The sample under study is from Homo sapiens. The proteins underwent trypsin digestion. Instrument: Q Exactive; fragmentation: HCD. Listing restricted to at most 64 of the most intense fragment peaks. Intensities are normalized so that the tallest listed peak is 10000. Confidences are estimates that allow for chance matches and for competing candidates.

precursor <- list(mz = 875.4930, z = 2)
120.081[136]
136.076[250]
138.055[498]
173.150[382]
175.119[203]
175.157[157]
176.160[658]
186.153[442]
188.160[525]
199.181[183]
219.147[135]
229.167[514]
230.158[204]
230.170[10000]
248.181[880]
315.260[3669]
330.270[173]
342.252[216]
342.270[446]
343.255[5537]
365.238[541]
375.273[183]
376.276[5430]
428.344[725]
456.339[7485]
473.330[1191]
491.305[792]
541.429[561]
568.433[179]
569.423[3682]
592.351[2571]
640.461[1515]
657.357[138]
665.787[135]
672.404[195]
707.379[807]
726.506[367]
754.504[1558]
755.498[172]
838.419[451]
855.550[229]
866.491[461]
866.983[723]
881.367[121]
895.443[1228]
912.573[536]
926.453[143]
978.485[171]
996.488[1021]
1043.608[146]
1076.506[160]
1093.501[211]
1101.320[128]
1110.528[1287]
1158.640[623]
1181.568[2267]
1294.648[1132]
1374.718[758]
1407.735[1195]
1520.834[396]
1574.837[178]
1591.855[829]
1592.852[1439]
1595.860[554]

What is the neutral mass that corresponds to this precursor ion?
1748.971 Da [(m/z − 1.00728) × 2].

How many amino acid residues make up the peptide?
12 residues long.

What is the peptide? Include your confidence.
[+229.1629]-ILIANTGMDTDK[+229.1629]
Estimated confidence: secure
Competing matches: none found

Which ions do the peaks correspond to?
* 376.28 = y1
* 491.31 = y2
* 592.35 = y3
* 707.38 = y4
* 838.42 = y5
* 895.44 = y6
* 996.49 = y7
* 1110.53 = y8
* 1181.57 = y9
* 1294.65 = y10
* 1407.74 = y11
* 343.26 = b1
* 456.34 = b2
* 569.42 = b3
* 640.46 = b4
* 754.50 = b5
* 855.55 = b6
* 912.57 = b7
* 1043.61 = b8
* 1158.64 = b9
* 1374.72 = b11
* 978.49 = y7-H2O
* 1093.50 = y8-NH3
* 315.26 = a1
* 428.34 = a2
* 541.43 = a3
* 726.51 = a5
* 866.49 = precursor-H2O++
* 866.98 = precursor-NH3++
* 230.17 = whole tag